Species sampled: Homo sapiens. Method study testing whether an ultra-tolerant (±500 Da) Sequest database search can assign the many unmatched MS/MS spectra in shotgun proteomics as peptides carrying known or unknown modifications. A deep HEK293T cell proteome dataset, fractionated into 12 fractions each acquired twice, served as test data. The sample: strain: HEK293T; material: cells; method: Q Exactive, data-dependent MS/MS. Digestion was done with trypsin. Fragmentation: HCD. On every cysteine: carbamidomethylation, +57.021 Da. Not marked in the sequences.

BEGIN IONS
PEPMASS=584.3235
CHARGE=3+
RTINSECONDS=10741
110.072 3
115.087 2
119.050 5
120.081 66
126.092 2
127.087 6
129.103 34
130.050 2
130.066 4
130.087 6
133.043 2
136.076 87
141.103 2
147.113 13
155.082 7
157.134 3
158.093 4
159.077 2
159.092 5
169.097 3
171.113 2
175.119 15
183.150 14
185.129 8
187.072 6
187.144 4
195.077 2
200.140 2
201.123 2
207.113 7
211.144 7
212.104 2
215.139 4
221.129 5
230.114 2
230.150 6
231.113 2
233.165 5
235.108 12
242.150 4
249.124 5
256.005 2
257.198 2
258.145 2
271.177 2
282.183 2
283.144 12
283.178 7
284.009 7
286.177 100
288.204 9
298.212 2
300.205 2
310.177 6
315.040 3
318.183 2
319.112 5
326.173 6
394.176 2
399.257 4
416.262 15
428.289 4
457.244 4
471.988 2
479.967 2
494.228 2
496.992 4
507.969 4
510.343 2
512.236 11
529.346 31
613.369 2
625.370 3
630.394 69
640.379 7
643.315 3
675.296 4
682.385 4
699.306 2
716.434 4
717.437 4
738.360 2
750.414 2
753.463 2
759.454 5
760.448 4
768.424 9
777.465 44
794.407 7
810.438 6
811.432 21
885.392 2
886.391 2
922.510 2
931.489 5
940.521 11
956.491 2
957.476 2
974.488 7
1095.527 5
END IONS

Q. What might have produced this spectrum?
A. (+43.01)-KKPLDGEYFTLQIR (confidence 0.95)

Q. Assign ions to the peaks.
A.
F immonium 120.08
Y immonium 136.08
y1-NH3+ 158.09
int(GE-CO) 159.08
y1+ 175.12
int(PL-CO) 183.15
int(GE) 187.07
int(TL-CO) 187.14
int(PL) 211.14
int(TL) 215.14
int(FT-CO) 221.13
int(FT-H2O) 231.11
int(LQ) 242.15
int(FT) 249.12
y2-NH3+ 271.18
b2-NH3+ 283.18
y2+ 288.20
b2+ 300.21
int(PLD) 326.17
y3+ 416.26
b4+ 510.34
int(PLDGE) 512.24
y4+ 529.35
y5-NH3+ 613.37
b5+ 625.37
y5+ 630.39
int(PLDGEY) 675.30
b6+ 682.39
y6-H2O+ 759.45
y6-NH3+ 760.45
y6+ 777.47
b7-NH3+ 794.41
b7+ 811.43
y7-H2O+ 922.51
y7+ 940.52
b8-H2O+ 956.49
b8-NH3+ 957.48
b8+ 974.49